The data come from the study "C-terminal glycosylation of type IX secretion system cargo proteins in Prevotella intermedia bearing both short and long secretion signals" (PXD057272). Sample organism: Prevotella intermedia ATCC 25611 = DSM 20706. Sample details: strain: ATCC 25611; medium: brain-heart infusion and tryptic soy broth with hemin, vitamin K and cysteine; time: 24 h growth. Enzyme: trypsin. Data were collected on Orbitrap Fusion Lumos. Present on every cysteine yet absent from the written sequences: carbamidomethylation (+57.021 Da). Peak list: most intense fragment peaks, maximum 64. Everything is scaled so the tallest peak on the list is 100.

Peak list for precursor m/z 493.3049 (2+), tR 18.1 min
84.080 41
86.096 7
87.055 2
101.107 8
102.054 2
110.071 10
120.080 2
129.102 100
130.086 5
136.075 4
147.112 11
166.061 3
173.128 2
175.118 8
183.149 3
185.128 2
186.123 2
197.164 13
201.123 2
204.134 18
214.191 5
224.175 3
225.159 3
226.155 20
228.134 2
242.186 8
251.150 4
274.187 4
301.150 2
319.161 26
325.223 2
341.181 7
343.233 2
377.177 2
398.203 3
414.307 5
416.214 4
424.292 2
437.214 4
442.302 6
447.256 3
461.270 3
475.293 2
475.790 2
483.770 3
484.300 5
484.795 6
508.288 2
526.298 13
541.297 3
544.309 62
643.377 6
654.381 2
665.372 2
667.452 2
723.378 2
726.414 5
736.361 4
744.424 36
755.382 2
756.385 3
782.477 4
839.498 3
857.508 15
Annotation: {"147.112": "y1 +K", "204.134": "y2 +G", "744.424": "y7", "857.508": "y8 +L", "242.186": "b2 +KL", "654.381": "b6", "782.477": "b7 +K", "839.498": "b8 +G", "129.102": "y1-H2O", "130.086": "y1-NH3", "186.123": "y2-H2O", "726.414": "y7-H2O", "224.175": "b2-H2O", "225.159": "b2-NH3", "101.107": "a1", "214.191": "a2", "484.300": "precursor-H2O²⁺", "484.795": "precursor-NH3²⁺", "84.080": "imm K-NH3", "86.096": "imm L/I"}
Proposed sequence: KLLDSPKGK, probable; alternatively KLLSDPKGK, outside chance
The order of two neighbouring residues is in doubt.
Chemical formula: C44H80N12O13
Matched intensity: 53%
Bonds covered: 5 of 8
Observed mass: 984.595 Da